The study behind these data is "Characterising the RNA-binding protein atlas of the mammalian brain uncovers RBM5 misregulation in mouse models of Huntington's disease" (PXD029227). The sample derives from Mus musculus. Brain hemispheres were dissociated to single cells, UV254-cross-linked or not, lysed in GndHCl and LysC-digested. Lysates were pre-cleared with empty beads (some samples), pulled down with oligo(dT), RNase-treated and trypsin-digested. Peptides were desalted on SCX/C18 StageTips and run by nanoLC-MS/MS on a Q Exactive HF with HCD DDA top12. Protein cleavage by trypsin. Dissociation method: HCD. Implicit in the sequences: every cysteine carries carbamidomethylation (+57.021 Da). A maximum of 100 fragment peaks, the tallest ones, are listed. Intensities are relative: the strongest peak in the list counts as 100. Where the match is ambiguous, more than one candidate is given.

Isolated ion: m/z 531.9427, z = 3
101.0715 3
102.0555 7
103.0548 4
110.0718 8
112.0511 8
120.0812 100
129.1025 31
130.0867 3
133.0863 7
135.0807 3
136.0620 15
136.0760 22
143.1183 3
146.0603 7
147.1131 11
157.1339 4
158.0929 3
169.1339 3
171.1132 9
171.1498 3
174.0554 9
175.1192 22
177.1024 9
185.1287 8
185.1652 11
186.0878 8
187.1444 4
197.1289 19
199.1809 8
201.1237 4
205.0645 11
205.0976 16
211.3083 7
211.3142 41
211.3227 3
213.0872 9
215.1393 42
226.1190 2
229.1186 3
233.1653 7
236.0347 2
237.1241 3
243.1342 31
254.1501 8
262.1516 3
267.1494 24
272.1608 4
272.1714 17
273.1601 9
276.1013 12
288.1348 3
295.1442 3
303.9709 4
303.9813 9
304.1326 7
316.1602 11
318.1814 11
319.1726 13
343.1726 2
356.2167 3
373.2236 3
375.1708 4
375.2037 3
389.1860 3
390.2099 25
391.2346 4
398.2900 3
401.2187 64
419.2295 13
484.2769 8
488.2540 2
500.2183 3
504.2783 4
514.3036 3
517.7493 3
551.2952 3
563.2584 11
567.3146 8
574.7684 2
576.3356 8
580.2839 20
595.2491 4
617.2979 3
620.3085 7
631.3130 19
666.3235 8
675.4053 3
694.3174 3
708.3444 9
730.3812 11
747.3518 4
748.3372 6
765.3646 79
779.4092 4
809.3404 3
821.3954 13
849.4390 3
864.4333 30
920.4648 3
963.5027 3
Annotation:
765.3646 y7+
215.1393 a2+
243.1342 b2+
864.4333 y8+
390.2099 y4+
175.1192 y1+
580.2839 y5+
631.3130 b6+
319.1726 y3+
276.1013 int(AGM[+15.9949])
563.2584 y5-NH3+
730.3812 b7+
708.3444 y6+
567.3146 b6-CH4SO+
484.2769 b5+
304.1326 int(GM[+15.9949]V)
102.0555 imm(E)
748.3372 y7-NH3+
375.1708 int(AGM[+15.9949]V)
747.3518 y7-H2O+
963.5027 y9+
262.1516 y2+
356.2167 b3+
101.0715 imm(Q)
158.0929 y1-NH3+
389.1860 int(IAGM[+15.9949])
Candidate: LEIAGM[+15.9949]VVGQW[+3.9949]AGSR
Reliability: 0.90
Modified residues: oxidation on M6 and oxidation to kynurenine on W11; Monoisotopic mass: 1592.7981 Da; Error: +5.1 ppm; Intensity explained: 36%